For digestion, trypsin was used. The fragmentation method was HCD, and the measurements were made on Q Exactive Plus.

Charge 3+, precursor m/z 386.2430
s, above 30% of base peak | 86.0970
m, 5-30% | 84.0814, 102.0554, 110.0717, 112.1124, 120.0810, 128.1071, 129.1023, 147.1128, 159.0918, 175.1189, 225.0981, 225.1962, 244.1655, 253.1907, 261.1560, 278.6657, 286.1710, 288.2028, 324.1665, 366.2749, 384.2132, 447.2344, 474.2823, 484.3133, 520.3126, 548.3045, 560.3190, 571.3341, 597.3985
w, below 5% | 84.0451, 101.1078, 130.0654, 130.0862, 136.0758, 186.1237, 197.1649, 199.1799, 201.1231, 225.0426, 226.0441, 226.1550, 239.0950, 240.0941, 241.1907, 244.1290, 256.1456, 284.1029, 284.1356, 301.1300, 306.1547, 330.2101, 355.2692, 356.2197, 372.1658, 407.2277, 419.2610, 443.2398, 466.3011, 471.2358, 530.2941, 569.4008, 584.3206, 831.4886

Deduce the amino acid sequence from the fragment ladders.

The neutral mass is 1155.707 Da for the 3+ precursor at m/z 386.2430.

y ladder, starting at 19.018 for water plus a proton, read from the C-terminus:
y1 147.1128: +128.0950 = K
y2 261.1560: +114.0432 = N
y3 447.2344: +186.0784 = W
y4 560.3190: +113.0846 = L/I
Remainder from the last y ion to MH+: 596.40 = a gap, left open

b ions: N-terminus first, starting mass one proton (1.007):
b ion 355.2692: +354.2619 = a gap, left open
b ion 484.3133: +129.0441 = E
b ion 597.3985: +113.0852 = L/I

Reading, N- to C-terminus: (354.2619 Da)ELLWNK (unresolved stretches are given as masses). L is written for L/I.

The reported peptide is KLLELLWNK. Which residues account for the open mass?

KLL weighs 354.263, for the gap of 354.2619.
The peptide's calculated mass is 1155.702 Da.

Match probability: 99%
Ions assigned: y1 +K (147.1128) | y2 +N (261.1560) | y3 +W (447.2344) | y4 +L (560.3190) | b3 +KLL (355.2692) | b4 +E (484.3133) | b5 +L (597.3985) | y1-H2O (129.1023) | y1-NH3 (130.0862) | y2-NH3 (244.1290) | b4-H2O (466.3011) | a1 (101.1078) | a5 (569.4008) | int LLE (356.2197) | imm(E-H2O) (84.0451) | imm(K-NH3) (84.0814) | imm(L/I) (86.0970) | imm(E) (102.0554) | imm(W) (159.0918)
Probably co-isolated: VSHFLPWIR/3 at m/z 385.56, with y1 (175.1189) | y2 (288.2028) | b3 (324.1665) | b4 (471.2358) | y3 (474.2823) | y4 (571.3341) | b5 (584.3206) | y6 (831.4886)